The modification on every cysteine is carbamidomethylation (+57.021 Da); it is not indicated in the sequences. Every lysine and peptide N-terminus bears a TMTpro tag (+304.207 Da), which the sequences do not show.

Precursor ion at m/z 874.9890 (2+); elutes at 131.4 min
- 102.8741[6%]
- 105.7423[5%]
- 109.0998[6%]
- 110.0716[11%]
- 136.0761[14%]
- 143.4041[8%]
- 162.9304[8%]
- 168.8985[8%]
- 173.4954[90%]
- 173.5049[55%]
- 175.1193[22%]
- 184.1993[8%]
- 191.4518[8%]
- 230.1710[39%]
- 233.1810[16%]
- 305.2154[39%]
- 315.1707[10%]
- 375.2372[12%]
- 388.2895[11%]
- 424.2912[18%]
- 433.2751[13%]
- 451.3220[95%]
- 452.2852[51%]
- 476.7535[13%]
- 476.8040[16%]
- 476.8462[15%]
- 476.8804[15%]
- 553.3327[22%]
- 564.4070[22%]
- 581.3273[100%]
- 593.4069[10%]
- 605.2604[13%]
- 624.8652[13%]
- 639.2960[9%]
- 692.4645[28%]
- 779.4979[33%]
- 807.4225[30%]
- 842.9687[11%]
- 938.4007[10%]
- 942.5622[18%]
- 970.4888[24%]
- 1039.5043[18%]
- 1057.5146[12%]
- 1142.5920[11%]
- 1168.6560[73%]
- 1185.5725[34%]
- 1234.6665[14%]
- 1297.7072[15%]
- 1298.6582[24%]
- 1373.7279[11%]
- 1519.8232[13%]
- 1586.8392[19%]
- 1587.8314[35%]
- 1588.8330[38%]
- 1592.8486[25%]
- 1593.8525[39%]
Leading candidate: FEPEYSQIK, probability 0.99
Mods: only the fixed ones; Share of listed intensity explained: 51%; Protein's organism: Mus musculus
Explained peaks:
- 136.0761: immonium Y
- 305.2154: intact tag
- 424.2912: a1
- 451.3220: y1
- 452.2852: b1
- 553.3327: a2
- 564.4070: y2
- 581.3273: b2
- 605.2604: internal PEYSQ
- 692.4645: y3
- 779.4979: y4
- 807.4225: b4
- 942.5622: y5
- 970.4888: b5
- 1039.5043: b6-H2O
- 1057.5146: b6
- 1168.6560: y7
- 1185.5725: b7
- 1297.7072: y8
- 1298.6582: b8

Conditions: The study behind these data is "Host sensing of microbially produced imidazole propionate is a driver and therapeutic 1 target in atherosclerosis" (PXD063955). Sample organism: Mus musculus. Proteolytic enzyme: trypsin. Recorded with HCD fragmentation (instrument: Orbitrap Fusion).